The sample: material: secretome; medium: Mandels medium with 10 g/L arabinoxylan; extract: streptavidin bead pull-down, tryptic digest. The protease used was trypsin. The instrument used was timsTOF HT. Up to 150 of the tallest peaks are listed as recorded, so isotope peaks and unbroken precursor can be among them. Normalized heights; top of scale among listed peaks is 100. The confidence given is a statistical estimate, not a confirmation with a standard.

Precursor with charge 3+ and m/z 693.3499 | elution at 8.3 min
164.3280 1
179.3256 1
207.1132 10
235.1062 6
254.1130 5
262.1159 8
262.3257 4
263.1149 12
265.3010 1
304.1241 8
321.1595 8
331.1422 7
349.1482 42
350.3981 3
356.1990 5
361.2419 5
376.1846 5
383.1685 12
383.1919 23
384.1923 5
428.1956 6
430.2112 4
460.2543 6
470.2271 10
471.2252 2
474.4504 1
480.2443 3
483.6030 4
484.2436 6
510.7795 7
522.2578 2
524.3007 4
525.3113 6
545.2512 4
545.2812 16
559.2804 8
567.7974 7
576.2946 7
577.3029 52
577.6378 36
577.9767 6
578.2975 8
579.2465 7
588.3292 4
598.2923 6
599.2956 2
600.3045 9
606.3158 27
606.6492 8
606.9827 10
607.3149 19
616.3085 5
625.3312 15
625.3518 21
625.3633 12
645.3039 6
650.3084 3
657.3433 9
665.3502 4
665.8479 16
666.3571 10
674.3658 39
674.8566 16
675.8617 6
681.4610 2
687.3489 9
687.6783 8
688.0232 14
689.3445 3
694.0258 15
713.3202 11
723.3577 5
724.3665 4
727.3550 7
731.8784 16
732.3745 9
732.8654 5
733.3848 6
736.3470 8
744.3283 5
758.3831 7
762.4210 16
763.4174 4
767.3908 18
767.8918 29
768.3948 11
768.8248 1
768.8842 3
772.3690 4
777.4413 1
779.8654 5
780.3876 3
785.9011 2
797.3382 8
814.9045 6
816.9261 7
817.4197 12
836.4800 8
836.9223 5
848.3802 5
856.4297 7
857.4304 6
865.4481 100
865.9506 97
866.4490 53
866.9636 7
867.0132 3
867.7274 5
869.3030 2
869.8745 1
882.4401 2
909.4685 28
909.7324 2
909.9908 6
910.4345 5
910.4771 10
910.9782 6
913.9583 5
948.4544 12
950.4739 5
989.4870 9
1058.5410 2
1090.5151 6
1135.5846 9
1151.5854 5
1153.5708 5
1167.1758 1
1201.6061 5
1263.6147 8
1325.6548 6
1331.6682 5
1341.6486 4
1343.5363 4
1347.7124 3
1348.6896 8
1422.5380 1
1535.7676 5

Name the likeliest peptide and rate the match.
GGFSPVADPVNQFHTYTIK (prob. 99%)

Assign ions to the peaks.
207.1132 internal-FS-CO
235.1062 internal-FS
262.1159 b3+
331.1422 b4-H2O+
349.1482 b4+
361.2419 y3+
383.1919 internal-PVAD
384.1923 internal-PVAD isotope
428.1956 b5-H2O+
480.2443 internal-PVADP
524.3007 y4+
545.2812 b6+
576.2946 y9++
598.2923 b7-H2O+
599.2956 b7-H2O+ isotope
606.3158 y16+++
606.6492 y16+++ isotope
606.9827 y16+++ 2nd isotope
607.3149 y16+++ 3rd isotope
616.3085 b7+
625.3518 y5+
665.3502 y11-H2O++
665.8479 y11-NH3++
674.3658 y11++
687.3489 p-H2O+++
687.6783 p-H2O+++ isotope
713.3202 b8-H2O+
723.3577 y12-NH3++
727.3550 b14++
731.8784 y12++
732.3745 y12++ isotope
758.3831 y13-H2O++
762.4210 y6+
763.4174 y6+ isotope
767.3908 y13++
767.8918 y13++ isotope
768.3948 y13++ 2nd isotope
816.9261 y14++
856.4297 y15-H2O++
865.4481 y15++
865.9506 y15++ isotope
866.4490 y15++ 2nd isotope
909.4685 y7+
1151.5854 y9+
1347.7124 y11+